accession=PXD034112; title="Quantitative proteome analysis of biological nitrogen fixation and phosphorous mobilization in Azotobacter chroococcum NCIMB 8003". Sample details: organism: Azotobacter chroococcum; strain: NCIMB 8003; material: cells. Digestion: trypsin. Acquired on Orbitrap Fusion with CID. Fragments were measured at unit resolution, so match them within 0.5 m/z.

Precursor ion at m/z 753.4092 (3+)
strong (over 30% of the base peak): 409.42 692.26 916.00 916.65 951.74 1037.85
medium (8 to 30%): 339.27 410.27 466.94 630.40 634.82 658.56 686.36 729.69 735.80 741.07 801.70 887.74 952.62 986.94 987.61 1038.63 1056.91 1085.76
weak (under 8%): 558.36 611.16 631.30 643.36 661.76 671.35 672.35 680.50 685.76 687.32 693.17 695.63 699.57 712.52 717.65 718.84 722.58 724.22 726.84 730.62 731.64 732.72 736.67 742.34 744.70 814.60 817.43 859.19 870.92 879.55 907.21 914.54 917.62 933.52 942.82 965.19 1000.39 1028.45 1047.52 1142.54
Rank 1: ALTAAGGDIEKAIDDMRAAGAIK - 99%
Elemental formula: C95H164N28O33S
Mass error: +14.2 ppm
Share of listed intensity explained: 61%
Bonds covered: 14 of 22
Stretches of unproven order: I9-E10, K11-I13, R17-I22
Fragment assignments: 686.36 [y7], 817.43 [y8 +M], 409.42 [y8++], 466.94 [y9++ +D], 1047.52 [y10 +D], 680.50 [y13++ +KAI], 801.70 [y15++ +IE], 859.19 [y16++ +D], 887.74 [y17++ +G], 916.00 [y18++ +G], 951.74 [y19++ +A], 634.82 [y19+++], 986.94 [y20++ +A], 658.56 [y20+++], 1037.85 [y21++ +T], 692.26 [y21+++], 729.69 [y22+++ +L], 1056.91 [b22++], 914.54 [y9-H2O], 735.80 [y14-H2O++], 339.27 [b4-H2O], 687.32 [y7 isotope]